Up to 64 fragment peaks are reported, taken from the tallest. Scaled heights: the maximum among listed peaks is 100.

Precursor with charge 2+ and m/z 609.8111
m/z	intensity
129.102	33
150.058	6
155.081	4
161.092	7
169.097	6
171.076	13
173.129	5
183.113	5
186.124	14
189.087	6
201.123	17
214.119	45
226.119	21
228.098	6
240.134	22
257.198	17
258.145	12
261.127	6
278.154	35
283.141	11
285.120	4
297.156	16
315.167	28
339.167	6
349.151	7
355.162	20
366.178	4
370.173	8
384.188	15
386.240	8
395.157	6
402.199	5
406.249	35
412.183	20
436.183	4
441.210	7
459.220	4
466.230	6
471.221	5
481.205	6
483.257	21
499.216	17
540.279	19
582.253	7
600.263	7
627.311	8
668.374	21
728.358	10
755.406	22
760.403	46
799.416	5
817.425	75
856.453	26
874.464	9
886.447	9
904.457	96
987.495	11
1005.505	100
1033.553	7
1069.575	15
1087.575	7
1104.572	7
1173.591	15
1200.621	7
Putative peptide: GGVTSGPQEKKM
Reliability: 0.99
Mods: none | Molecular formula: C50H87N15O18S | Mass error: +0.2 ppm | Bonds covered: 8 of 11 | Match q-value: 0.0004 | Cleavage: one end was not made by the enzyme
Fragment annotation: 150.058 y1 | 155.081 int GP | 161.092 int TS-CO | 171.076 int TS-H2O | 173.129 int VT-CO | 183.113 int VT-H2O | 186.124 a3 | 189.087 int TS | 201.123 int VT | 214.119 b3 | 226.119 int PQ | 240.134 int EK-H2O | 257.198 int KK | 258.145 int EK | 261.127 y2-NH3 | 278.154 y2 | 283.141 int GPQ | 297.156 b4-H2O | 315.167 b4 | 355.162 int PQE | 370.173 int SGPQ | 384.188 b5-H2O | 386.240 int EKK | 402.199 b5 | 406.249 y3 | 412.183 int GPQE | 441.210 b6-H2O | 459.220 b6 | 483.257 int PQEK | 760.403 y6 | 799.416 y7-H2O | 817.425 y7 | 886.447 y8-H2O | 904.457 y8 | 987.495 y9-H2O | 1005.505 y9 | 1104.572 y10

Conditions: Material from Caenorhabditis elegans was analysed. Sample conditions: strain: syp-4::ha(ie29); gfp::cosa-1(meIs8); genotype: HA-tagged SYP-4, GFP-tagged COSA-1; material: meiotic nuclei from germline; time: young adult (48 hours after L1); medium: peptone-enriched nematode growth medium with E. coli OP50; treatment: bait: anti-HA antibody (SYP-4::HA); extract: anti-HA immunoprecipitation, in-gel digestion. The protein sample was treated with chymotrypsin for digestion.